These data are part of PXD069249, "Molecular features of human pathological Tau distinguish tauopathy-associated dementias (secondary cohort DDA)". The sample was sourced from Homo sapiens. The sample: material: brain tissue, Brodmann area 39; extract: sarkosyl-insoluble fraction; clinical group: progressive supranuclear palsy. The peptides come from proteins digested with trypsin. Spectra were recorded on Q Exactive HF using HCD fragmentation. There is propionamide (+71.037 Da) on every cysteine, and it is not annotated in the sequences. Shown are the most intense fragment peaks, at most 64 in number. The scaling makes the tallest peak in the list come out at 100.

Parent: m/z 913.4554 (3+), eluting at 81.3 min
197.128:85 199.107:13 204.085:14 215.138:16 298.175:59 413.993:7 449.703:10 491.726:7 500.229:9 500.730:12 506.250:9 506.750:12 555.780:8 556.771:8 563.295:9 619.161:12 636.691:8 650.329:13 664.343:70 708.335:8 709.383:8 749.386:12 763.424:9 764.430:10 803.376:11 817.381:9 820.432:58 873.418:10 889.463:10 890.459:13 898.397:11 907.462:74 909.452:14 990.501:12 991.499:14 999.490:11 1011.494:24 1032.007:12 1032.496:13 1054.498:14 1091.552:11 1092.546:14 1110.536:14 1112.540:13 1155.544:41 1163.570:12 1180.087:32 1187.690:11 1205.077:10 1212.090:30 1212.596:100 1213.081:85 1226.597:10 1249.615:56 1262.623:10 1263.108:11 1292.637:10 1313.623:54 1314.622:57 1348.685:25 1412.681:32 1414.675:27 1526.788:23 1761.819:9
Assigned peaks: {"197.13": "b2-H2O", "199.11": "TP internal", "215.14": "b2", "298.18": "b3-H2O", "563.30": "y4", "664.34": "y5", "820.43": "y7", "889.46": "y8-H2O", "907.46": "y8", "990.50": "y9-CH4SO", "991.50": "y9-CH4SO M+1", "1054.50": "y9", "1091.55": "y10-CH4SO", "1155.54": "y10", "1163.57": "y21 2+", "1180.09": "y22-CH4SO 2+", "1212.09": "y22 2+", "1249.62": "y12-CH4SO", "1313.62": "y12", "1314.62": "y12 M+1", "1348.69": "y13-CH4SO", "1412.68": "y13"}
Sequences that fit:
#1 LTTPTYGDLNHLVSATM[Oxidation]SGVTTCLR (99%)
Chemical formula: C116H192N32O40S2; Backbone bonds with an ion: 11 of 24; Stretches of unproven order: L1-T2, T5-L12, S14-A15, G19-V20, T22-R25